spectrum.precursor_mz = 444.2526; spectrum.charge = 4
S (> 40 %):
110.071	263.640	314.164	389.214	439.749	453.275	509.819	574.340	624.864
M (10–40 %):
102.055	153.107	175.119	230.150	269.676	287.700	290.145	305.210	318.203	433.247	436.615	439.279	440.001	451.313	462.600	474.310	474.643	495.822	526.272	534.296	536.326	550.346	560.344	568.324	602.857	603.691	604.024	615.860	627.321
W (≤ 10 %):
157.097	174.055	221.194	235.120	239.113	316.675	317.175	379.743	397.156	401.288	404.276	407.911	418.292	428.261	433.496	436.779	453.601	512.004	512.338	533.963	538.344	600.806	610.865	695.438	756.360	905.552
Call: [iTRAQ8plex]-IRPSFLETHVDR (prob. 99%)
Modified residues: an iTRAQ 8-plex tag on the N-terminus
Error: -1.5 ppm
Share of listed intensity explained: 66%
From protein: arginine--tRNA ligase (PHATRDRAFT_bd552, B7S469)
Location: 65-76
Species: Phaeodactylum tricornutum
Annotation: imm(E) = 102.055; imm(H) = 110.071; y1 = 175.119; int(TH) = 239.113; y4^2+ = 263.640; b2^2+ = 287.700; y2 = 290.145; tag ion = 305.210; y5^2+ = 314.164; b4^2+ = 379.743; y3 = 389.214; b1 = 418.292; precursor-H2O^4+ = 439.749; precursor-NH3^4+ = 440.001; b5^2+ = 453.275; b9^3+ = 462.600; b6^2+ = 509.819; y4 = 526.272; b11^3+ = 533.963; b11^3+ 13C = 534.296; b7^2+ = 574.340; y10^2+ = 600.806; b8-H2O^2+ = 615.860; b8^2+ = 624.864; y5 = 627.321; y6 = 756.360; b5 = 905.552

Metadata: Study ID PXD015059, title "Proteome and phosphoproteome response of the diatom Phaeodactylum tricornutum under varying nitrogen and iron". Organism: Phaeodactylum tricornutum. Sample conditions: material: cells. The digestion used trypsin. Instrument | LTQ Orbitrap Velos.